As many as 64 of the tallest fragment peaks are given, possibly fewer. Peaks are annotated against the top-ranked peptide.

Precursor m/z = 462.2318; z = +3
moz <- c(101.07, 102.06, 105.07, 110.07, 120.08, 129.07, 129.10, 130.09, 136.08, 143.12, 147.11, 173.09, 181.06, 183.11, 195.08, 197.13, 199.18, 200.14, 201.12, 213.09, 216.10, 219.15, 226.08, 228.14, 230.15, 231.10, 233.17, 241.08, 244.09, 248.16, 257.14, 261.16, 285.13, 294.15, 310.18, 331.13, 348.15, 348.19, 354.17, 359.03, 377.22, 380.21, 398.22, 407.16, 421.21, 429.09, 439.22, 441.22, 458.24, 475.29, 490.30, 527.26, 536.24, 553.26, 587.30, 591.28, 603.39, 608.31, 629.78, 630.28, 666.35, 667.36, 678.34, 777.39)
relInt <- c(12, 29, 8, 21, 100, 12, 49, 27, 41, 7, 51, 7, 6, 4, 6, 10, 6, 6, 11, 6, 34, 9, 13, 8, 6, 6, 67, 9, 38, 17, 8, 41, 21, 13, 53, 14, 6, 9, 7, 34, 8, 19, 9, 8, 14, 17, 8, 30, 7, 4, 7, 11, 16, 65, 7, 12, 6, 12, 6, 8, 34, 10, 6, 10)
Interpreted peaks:
  147.11 y1 +K
  310.18 y2 +Y
  439.22 y3 +E
  553.26 y4 +N
  666.35 y5 +I
  261.16 b2 +FL
  348.19 b3 +S
  591.28 b5 +QD
  129.10 y1-H2O
  130.09 y1-NH3
  421.21 y3-H2O
  536.24 y4-NH3
  777.39 y6-NH3
  458.24 b4-H2O
  233.17 a2
  183.11 int LS-H2O
  200.14 int IN-CO
  201.12 int LS
  216.10 int SQ
  228.14 int IN
  244.09 int QD
  331.13 int SQD
  407.16 int NEY
  101.07 immonium Q
  102.06 immonium E
  120.08 immonium F
  136.08 immonium Y
First choice: FLSQDQINEYK (0.99)
PTMs: none
Chemical formula: C62H93N15O21
Monoisotopic mass: 1383.6670 Da
Error: +4.7 ppm
Matched intensity: 66%
Bond coverage: 8 of 10
Protein match: Calmodulin-like protein 4 (CALML4, Q96GE6)
Taxon: Homo sapiens

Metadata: This one is from Homo sapiens. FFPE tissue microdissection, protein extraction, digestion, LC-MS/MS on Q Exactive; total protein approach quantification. Conditions of this sample: material: colorectal tissue, microdissected cells (FFPE); clinical group: adenoma. Enzymatic digestion was performed using trypsin. Fragmentation type: HCD.